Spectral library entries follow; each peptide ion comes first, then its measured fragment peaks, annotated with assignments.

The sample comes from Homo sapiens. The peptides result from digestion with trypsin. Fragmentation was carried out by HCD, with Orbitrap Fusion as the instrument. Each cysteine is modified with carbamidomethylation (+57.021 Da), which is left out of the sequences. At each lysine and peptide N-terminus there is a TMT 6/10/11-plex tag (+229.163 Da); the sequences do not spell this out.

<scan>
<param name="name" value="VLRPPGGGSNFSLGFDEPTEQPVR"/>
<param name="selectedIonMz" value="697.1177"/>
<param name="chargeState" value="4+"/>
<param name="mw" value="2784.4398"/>
<mz>120.080 136.076 169.134 171.112 175.118 177.102 181.096 199.106 205.096 226.262 230.169 245.076 248.180 263.102 310.139 320.123 329.238 354.213 371.239 376.275 413.723 447.311 455.245 456.204 482.282 499.298 525.817 548.357 568.839 582.836 589.328 598.419 628.339 642.373 656.371 660.358 678.390 684.882 685.389 685.888 690.880 699.886 708.385 729.387 742.432 747.924 756.429 769.426 784.938 804.949 808.427 809.418 826.439 833.454 904.427 915.991 916.485 937.480 939.499 955.483 973.458 1070.509 1164.661 1274.598</mz>
<rel>999 54 34 57 180 133 41 55 70 53 130 86 87 55 34 78 47 79 185 91 114 57 66 39 49 113 56 61 83 466 41 32 87 245 311 32 32 34 34 155 289 492 72 114 61 35 103 46 233 34 38 32 545 69 147 82 112 58 33 125 66 133 48 75</rel>
<ion>"immonium F" "" "" "internal-LG" "y1" "internal-GF-CO" "internal-PT-H2O" "internal-PT" "internal-GF" "" "tag ion" "internal-DE" "" "internal-FD" "" "internal-GFD" "b1" "y3-NH3" "y3" "" "y7++" "" "" "internal-PTEQ" "" "y4" "b9++" "" "" "b10++" "" "b3" "y5" "" "b11++" "" "" "" "" "" "b12-H2O++" "b12++" "" "y6" "" "" "b13++" "" "b14++" "" "y7-H2O" "y7-NH3" "y7" "" "" "b16++" "b16++ iso1" "" "" "y8" "" "y9" "b10" "y11"</ion>
</scan>
Probability: 99%

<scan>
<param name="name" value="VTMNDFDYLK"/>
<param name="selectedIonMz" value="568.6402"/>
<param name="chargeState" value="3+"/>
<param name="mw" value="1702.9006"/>
<mz>120.080 120.091 136.075 183.336 186.472 186.496 186.525 207.116 226.258 226.289 230.077 230.169 235.108 248.178 251.103 263.102 301.244 329.237 376.274 376.331 402.292 412.274 430.285 489.359 533.328 561.324 591.339 629.417 652.420 675.377 767.448 790.393 1035.451 1052.488 1469.294</mz>
<rel>999 68 761 38 46 36 40 38 197 86 41 345 87 49 126 84 84 195 806 64 45 59 326 574 63 165 44 42 235 121 158 577 49 291 47</rel>
<ion>"immonium F" "" "immonium Y" "" "" "" "" "" "" "" "internal-ND" "tag ion" "internal-DF-CO" "" "" "internal-DF" "a1" "b1" "y1" "" "a2" "b2-H2O" "b2" "y2" "a3" "b3" "" "" "y3" "" "y4" "b5" "" "b7" ""</ion>
</scan>
Probability: 99%